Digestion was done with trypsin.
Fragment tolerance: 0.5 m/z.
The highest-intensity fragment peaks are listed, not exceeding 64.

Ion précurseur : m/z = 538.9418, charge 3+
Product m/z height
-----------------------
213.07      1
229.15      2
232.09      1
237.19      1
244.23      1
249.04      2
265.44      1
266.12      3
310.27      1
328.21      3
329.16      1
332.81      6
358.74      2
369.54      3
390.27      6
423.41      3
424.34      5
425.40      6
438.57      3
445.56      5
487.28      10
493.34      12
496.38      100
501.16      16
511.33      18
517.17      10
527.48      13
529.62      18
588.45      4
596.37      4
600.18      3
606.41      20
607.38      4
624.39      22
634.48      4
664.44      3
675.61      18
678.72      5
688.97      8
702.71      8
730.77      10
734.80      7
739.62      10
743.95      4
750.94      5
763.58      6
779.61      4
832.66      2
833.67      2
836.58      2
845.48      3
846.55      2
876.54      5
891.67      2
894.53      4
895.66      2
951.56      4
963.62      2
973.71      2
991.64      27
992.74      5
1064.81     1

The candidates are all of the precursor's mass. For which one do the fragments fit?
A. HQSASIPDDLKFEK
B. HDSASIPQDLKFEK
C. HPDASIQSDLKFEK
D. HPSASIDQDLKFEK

A
Totals of matched b and y ions: 20 for A, 11 for B, 11 for C and 12 for D.

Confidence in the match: 0.99
Interpreted peaks: y3 423.41; y5 664.44; y5++ 332.81; y6 779.61; y6++ 390.27; y7 894.53; y8 991.64; y8++ 496.38; y12++ 675.61; y13++ 739.62; b2 266.12; b4 424.34; b5 511.33; b6 624.39; b8 836.58; b9 951.56; y7-H2O 876.54; b6-H2O 606.41; y8-H2O++ or y13-H2O+++ 487.28; b5-H2O or y13+++ 493.34; y13-H2O++ or y13-NH3++ 730.77; y7 13C 895.66; y8 13C 992.74